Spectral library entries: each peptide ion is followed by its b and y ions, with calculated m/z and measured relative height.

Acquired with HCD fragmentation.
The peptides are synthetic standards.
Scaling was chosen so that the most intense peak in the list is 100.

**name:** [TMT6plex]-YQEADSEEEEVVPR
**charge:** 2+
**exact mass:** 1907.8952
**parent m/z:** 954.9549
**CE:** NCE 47
|Peak m/z|Abundance|ion|
|:---|:---|:---|
|175.119|82|y1|
|272.172|100|y2|
|371.240|17|y3|
|393.234|81|b1|
|470.309|30|y4|
|521.292|44|b2|
|599.351|13|y5|
|650.335|44|b3|
|721.372|17|b4|
|728.394|9|y6|
|836.399|46|b5|
|857.436|4|y7|
|923.431|12|b6|
|1052.473|16|b7|
|1073.511|9|y9|
|1181.516|8|b8|
|1310.559|2|b9|
END

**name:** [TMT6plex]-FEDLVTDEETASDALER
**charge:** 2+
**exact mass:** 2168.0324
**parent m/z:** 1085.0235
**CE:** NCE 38
|Peak m/z|Abundance|ion|
|:---|:---|:---|
|175.119|39|y1|
|304.162|5|y2|
|377.239|18|b1|
|417.246|7|y3|
|488.283|79|y4|
|506.281|17|b2|
|603.310|4|y5|
|621.308|100|b3|
|690.342|4|y6|
|734.392|37|b4|
|761.379|6|y7|
|833.461|29|b5|
|862.427|9|y8|
|934.508|7|b6|
|991.469|8|y9|
|1049.535|19|b7|
|1120.512|26|y10|
|1178.578|7|b8|
|1235.539|6|y11|
|1307.620|6|b9|
|1336.586|14|y12|
|1435.655|7|y13|
|1548.739|10|y14|
|1663.766|5|y15|
END

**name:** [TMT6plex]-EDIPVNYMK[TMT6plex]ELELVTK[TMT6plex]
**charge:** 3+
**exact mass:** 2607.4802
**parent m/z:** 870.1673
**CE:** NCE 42
|Peak m/z|Abundance|ion|
|:---|:---|:---|
|359.213|11|b1|
|376.276|14|y1|
|474.240|100|b2|
|477.323|18|y2|
|576.392|8|y3|
|587.324|22|b3|
|684.377|4|b4|
|689.476|7|y4|
|709.455|1|y8²⁺|
|774.928|3|b9²⁺|
|783.445|4|b5|
|818.518|4|y5|
|839.450|5|b10²⁺|
|856.507|1|y10²⁺|
|895.992|1|b11²⁺|
|897.488|5|b6|
|931.603|3|y6|
|960.513|5|b12²⁺|
|1011.589|4|y13²⁺|
|1191.592|1|b8|
END

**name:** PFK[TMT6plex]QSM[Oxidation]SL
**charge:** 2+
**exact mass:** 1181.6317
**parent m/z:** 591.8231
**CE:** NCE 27
|Peak m/z|Abundance|ion|
|:---|:---|:---|
|132.102|3|y1|
|219.134|11|y2|
|245.128|23|b2|
|365.726|25|b4²⁺|
|366.169|28|y3|
|409.242|16|b5²⁺|
|453.201|15|y4|
|482.760|100|b6²⁺|
|526.276|82|b7²⁺|
|543.297|8|y7²⁺|
|581.260|13|y5|
|602.386|56|b3|
|730.445|53|b4|
|817.477|26|b5|
|938.518|41|y6|
|1085.586|6|y7|
END

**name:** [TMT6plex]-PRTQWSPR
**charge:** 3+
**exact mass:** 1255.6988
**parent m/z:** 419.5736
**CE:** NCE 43
|Peak m/z|Abundance|ion|
|:---|:---|:---|
|175.119|100|y1|
|242.166|12|b2²⁺|
|272.172|53|y2|
|292.690|4|b3²⁺|
|356.719|15|b4²⁺|
|359.204|58|y3|
|449.758|10|b5²⁺|
|493.274|13|b6²⁺|
|545.283|46|y4|
|584.372|14|b3|
|673.342|17|y5|
|712.430|9|b4|
|774.389|20|y6|
END

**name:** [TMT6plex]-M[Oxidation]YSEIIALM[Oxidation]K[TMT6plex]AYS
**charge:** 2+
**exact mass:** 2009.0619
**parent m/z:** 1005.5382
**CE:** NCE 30
|Peak m/z|Abundance|ion|
|:---|:---|:---|
|377.206|52|b1|
|540.269|25|b2|
|627.301|18|b3|
|697.408|44|y4|
|756.344|41|b4|
|835.967|45|b10²⁺|
|844.444|33|y5|
|869.428|53|b5|
|871.485|82|b11²⁺|
|953.017|100|b12²⁺|
|957.528|34|y6|
|982.512|53|b6|
|1028.565|64|y7|
|1053.549|36|b7|
|1141.649|41|y8|
|1166.633|31|b8|
|1254.733|25|y9|
|1313.668|9|b9|
|1383.776|10|y10|
|1470.807|18|y11|
|1633.871|17|y12|
END

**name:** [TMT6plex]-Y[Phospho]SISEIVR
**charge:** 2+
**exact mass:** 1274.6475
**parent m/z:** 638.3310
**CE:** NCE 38
|Peak m/z|Abundance|ion|
|:---|:---|:---|
|175.119|100|y1|
|274.187|17|y2|
|387.271|35|y3|
|473.200|17|b1|
|516.314|9|y4|
|560.232|12|b2|
|603.346|15|y5|
|673.316|24|b3|
|716.430|5|y6|
|760.348|13|b4|
|803.462|17|y7|
|889.391|73|b5|
|1002.475|37|b6|
|1101.543|19|b7|
END

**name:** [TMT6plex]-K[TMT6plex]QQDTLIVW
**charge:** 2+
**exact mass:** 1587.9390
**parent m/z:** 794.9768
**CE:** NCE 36
|Peak m/z|Abundance|ion|
|:---|:---|:---|
|205.097|8|y1|
|304.166|5|y2|
|479.790|57|b4²⁺|
|530.314|78|b5²⁺|
|586.856|100|b6²⁺|
|643.398|39|b7²⁺|
|692.932|6|b8²⁺|
|715.487|1|b2|
|958.572|5|b4|
|1059.620|5|b5|
|1172.704|7|b6|
|1285.788|3|b7|
END